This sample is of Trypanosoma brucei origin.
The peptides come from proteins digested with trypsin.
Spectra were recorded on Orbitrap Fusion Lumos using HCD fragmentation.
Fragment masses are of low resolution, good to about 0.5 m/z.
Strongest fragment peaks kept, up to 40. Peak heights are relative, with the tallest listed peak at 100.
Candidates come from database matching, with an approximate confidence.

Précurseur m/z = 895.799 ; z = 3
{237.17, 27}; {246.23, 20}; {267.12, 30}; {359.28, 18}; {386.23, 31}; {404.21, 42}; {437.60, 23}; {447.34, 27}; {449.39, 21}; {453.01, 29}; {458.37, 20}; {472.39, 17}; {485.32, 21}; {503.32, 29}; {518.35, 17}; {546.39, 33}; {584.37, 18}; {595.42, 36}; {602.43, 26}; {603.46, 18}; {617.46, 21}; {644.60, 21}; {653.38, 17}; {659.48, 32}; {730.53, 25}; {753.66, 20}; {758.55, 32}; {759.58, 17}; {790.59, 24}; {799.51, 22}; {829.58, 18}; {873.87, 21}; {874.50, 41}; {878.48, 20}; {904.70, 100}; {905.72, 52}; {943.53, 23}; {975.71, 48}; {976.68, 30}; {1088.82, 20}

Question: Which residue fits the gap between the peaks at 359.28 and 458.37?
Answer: The observed gap, 99.09, agrees with the residue mass of valine (V), 99.07.

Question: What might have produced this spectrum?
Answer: EHHVVSNASC(cam)TTNC(cam)LAPLVHVLVK, probability 0.99

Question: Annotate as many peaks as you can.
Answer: {"246.23": "y2 +VK", "359.28": "y3 +L", "458.37": "y4 +V", "595.42": "y5 +H", "904.70": "y8 +PLV", "453.01": "y8²⁺", "975.71": "y9 +A", "1088.82": "y10 +L", "267.12": "b2 +EH", "404.21": "b3 +H", "503.32": "b4 +V", "602.43": "b5 +V", "874.50": "b8 +SNA", "799.51": "b14²⁺", "386.23": "b3-H2O", "485.32": "b4-H2O", "584.37": "b5-H2O", "943.53": "b9-H2O", "653.38": "b12-H2O²⁺", "790.59": "y7-NH3 or b14-H2O²⁺", "905.72": "y8 iso1", "976.68": "y9 iso1"}